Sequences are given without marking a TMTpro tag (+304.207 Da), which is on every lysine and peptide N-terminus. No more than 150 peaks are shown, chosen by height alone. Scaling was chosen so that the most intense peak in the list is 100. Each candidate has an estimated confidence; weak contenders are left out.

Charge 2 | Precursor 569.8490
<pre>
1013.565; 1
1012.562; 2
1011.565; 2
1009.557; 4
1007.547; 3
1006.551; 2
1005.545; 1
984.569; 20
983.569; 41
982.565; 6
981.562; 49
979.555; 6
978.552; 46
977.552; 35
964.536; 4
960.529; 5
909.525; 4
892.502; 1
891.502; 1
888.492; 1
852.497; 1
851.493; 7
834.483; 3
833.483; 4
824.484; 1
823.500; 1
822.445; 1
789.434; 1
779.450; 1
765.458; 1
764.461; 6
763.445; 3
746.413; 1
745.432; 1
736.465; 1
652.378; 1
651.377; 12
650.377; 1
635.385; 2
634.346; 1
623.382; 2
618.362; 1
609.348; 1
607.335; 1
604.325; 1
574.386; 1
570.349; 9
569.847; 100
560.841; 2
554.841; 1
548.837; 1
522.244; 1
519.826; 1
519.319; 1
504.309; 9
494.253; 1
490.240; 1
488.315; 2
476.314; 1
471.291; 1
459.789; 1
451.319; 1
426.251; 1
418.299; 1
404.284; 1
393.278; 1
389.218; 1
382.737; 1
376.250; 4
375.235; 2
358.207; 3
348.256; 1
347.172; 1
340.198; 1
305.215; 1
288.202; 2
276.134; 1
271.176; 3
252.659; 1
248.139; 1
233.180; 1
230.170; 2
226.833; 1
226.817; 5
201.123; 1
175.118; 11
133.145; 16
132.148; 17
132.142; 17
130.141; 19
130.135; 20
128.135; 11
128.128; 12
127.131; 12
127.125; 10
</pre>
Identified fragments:
mz,ion
175.118,y1 +R
288.202,y2 +L
375.235,y3 +S
488.315,y4 +L
635.385,y5 +F
763.445,y6 +Q
376.250,b1 +A
504.309,b2 +Q
651.377,b3 +F
764.461,b4 +L
851.493,b5 +S
271.176,y2-NH3
358.207,y3-NH3
471.291,y4-NH3
618.362,y5-NH3
745.432,y6-H2O
746.413,y6-NH3
634.346,b3-NH3
833.483,b5-H2O
348.256,a1
476.314,a2
623.382,a3
736.465,a4
823.500,a5
560.841,parent-H2O^2
569.847,parent^2
389.218,internal QFL
305.215,tag ion
127.125,reporter
127.131,reporter
128.128,reporter
128.135,reporter
130.135,reporter
130.141,reporter
132.142,reporter
132.148,reporter
133.145,reporter
570.349,parent^2 13C
652.378,b3 13C
765.458,b4 13C
834.483,b5-H2O 13C
852.497,b5 13C
Match: AQFLSLR, probability 99%
Calculated monoisotopic mass: 1137.6831 Da; Bond coverage: 6 of 6; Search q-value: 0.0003; Protein's organism: Bdellovibrio bacteriovorus; Observed mass: 1137.683 Da; Stretches of unproven order: none

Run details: organism=Bdellovibrio bacteriovorus HD100. The sample: strain: HD100 and K-12 MG1655; material: cell pellet; genotype: wild type; medium: Ca/HEPES buffer. Digestion protease: trypsin. Analysis was carried out on Orbitrap Fusion Lumos.